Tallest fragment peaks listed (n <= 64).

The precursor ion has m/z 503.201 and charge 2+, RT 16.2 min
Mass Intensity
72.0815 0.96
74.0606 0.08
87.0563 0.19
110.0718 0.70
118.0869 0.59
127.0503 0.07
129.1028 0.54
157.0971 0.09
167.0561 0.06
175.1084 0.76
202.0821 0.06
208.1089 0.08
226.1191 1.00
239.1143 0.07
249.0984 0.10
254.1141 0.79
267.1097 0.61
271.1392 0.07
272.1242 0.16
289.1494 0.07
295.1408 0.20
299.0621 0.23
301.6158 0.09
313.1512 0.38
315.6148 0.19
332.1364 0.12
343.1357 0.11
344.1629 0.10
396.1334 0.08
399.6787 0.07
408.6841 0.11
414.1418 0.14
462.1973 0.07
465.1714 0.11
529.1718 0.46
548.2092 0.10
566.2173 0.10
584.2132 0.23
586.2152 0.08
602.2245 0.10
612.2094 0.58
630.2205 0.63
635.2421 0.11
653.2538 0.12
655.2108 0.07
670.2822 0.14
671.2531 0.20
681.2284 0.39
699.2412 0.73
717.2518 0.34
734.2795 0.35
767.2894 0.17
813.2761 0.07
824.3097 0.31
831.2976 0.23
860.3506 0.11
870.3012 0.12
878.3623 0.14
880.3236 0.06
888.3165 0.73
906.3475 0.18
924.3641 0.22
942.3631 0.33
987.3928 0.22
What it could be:
  HEM[Oxidation]DTSNGV, 99%
Modifications: oxidation on M3
Elemental formula: C38H60N12O18S
Calculated mass: 1004.3869 Da
Explained intensity: 54%
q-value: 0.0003
Protein's organism: Homo sapiens
Observed mass: 1004.387 Da
Residues the ladder does not order: H1-E2
Fragment assignments:
| m/z | ion |
|---|---|
| 72.0815 | V immonium |
| 175.1084 | y2 |
| 699.2412 | b6-H2O |
| 888.3165 | b8 |
| 110.0718 | H immonium |
| 630.2205 | b5 |
| 267.1097 | b2 |
| 118.0869 | y1 |
| 612.2094 | b5-H2O |
| 529.1718 | b4 |
| 717.2518 | b6 |
| 831.2976 | b7 |
| 315.6148 | b5(2+) |
| 87.0563 | N immonium |
| 272.1242 | y3-NH3 |
| 414.1418 | b3 |
| 870.3012 | b8-H2O |
| 653.2538 | b6-CH4SO |
| 465.1714 | b4-CH4SO |
| 602.2245 | a5 |
| 249.0984 | b2-H2O |
| 157.0971 | y2-H2O |
| 396.1334 | b3-H2O |
| 74.0606 | T immonium |
| 271.1392 | y3-H2O |
| 289.1494 | y3 |
| 239.1143 | a2 |
| 202.0821 | int SN |

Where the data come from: Species: Homo sapiens. Conditions of this sample: extract: MHC class I immunoprecipitated peptides. Sample preparation did not include digestion with a protease. The instrument in this experiment was orbitrap.